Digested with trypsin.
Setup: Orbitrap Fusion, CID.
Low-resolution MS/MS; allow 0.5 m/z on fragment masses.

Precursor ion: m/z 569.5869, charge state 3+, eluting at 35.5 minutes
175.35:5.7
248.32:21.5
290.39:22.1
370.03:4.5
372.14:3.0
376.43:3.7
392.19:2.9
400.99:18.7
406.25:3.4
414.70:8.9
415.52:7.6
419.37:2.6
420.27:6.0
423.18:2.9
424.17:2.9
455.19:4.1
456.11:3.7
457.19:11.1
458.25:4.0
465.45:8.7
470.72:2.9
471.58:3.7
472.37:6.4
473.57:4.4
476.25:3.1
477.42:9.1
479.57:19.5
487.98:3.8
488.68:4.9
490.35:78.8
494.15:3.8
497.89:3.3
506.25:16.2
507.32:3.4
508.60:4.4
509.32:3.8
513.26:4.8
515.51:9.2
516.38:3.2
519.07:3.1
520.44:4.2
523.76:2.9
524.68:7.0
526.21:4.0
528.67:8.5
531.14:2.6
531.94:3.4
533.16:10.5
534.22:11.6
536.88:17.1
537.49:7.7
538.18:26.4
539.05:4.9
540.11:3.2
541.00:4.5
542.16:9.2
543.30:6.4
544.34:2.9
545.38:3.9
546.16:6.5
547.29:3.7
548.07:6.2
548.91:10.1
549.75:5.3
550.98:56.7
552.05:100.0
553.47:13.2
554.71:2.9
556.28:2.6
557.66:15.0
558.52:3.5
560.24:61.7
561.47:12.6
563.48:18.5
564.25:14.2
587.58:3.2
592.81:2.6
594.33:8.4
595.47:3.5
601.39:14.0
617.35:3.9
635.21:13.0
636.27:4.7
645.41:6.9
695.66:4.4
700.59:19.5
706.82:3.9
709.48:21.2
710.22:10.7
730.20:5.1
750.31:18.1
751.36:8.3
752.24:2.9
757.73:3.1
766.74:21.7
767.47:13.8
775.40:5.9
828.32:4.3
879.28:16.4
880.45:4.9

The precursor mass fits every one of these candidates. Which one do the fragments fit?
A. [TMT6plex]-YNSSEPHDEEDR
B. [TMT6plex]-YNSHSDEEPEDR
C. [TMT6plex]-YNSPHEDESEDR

Answer: C, [TMT6plex]-YNSPHEDESEDR. Ion matches (b and y): 11 for A, 12 for B and 17 for C.

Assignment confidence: secure, 99%
Peaks accounted for: 290.39 [y2+], 506.25 [y4+], 635.21 [y5+], 750.31 [y6+], 879.28 [y7+], 557.66 [y9++], 594.33 [b3+], 414.70 [b5++], 479.57 [b6++], 536.88 [b7++], 709.48 [b10++], 766.74 [b11++], 490.35 [b2-NH3+], 595.47 [b3+ isotope], 636.27 [y5+ isotope], 751.36 [y6+ isotope], 880.45 [y7+ isotope]